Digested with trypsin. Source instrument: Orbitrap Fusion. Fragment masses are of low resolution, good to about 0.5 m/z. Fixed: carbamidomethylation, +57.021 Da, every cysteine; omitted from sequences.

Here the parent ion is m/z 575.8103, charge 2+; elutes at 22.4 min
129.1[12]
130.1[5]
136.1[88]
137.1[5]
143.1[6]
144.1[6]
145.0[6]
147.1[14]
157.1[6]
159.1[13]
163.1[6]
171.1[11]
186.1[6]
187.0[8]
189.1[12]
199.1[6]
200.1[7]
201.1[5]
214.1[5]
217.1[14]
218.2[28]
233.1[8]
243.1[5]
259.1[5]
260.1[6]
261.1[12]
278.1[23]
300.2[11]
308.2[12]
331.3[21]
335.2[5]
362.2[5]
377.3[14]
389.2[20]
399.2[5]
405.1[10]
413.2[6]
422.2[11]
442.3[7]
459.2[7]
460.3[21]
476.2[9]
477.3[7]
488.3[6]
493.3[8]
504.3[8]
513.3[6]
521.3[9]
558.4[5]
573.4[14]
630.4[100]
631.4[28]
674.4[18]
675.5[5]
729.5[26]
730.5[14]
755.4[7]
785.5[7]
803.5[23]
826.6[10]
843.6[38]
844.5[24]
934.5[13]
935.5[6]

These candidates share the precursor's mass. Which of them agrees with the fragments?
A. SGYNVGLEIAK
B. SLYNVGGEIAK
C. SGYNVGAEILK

The answer is A. Matched b and y ions stand at 13 for A, 7 for B and 11 for C.

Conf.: confident
Ion assignments:
y1-H2O 129.1
imm Y 136.1
b2 145.0
y1 147.1
y2-H2O 200.1
y2 218.2
b3 308.2
y3 331.3
b4-NH3 405.1
b4 422.2
y4-H2O 442.3
y4 460.3
a5 493.3
b5-NH3 504.3
b5 521.3
y5 573.4
y6 630.4
y6 M+1 631.4
b7-NH3 674.4
b7-NH3 M+1 675.5
y7 729.5
y7 M+1 730.5
y8 843.6
y8 M+1 844.5